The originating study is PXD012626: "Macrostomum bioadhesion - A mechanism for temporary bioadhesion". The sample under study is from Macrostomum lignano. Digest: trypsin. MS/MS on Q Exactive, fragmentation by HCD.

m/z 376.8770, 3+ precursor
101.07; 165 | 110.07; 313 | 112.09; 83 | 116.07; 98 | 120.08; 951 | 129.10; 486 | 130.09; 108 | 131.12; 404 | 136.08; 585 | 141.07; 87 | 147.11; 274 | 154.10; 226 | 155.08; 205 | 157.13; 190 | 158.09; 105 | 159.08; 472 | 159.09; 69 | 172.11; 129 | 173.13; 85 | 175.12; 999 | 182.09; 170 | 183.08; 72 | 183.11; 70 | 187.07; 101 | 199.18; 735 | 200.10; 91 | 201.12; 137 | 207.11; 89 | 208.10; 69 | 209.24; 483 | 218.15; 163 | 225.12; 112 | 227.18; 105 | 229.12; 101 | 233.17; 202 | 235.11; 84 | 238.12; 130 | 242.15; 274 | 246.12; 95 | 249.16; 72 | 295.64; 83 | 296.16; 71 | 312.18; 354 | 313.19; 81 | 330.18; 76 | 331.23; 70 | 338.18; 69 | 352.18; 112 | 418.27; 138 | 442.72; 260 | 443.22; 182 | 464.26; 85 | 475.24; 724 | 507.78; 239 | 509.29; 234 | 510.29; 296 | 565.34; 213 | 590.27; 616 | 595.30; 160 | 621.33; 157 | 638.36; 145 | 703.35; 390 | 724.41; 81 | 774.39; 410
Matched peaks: {"y1 +R": 175.12, "y2 +H": 312.18, "y3 +Y": 475.24, "y3²⁺": 238.12, "y4 +D": 590.27, "y4²⁺": 295.64, "y5 +L": 703.35, "y5²⁺": 352.18, "y6 +A": 774.39, "b2 +LL": 227.18, "y1-NH3": 158.09, "y7-H2O²⁺": 442.72, "y7-NH3²⁺": 443.22, "a2": 199.18, "internal QA-CO": 172.11, "internal QA": 200.10, "internal LD-CO": 201.12, "internal LD": 229.12, "internal LQ": 242.15, "internal LQA": 313.19, "imm(Q)": 101.07, "imm(H)": 110.07, "imm(R-NH3)": 112.09, "imm(Y)": 136.08}
Best hit: LLQALDYHR [very high]
Matched intensity: 49%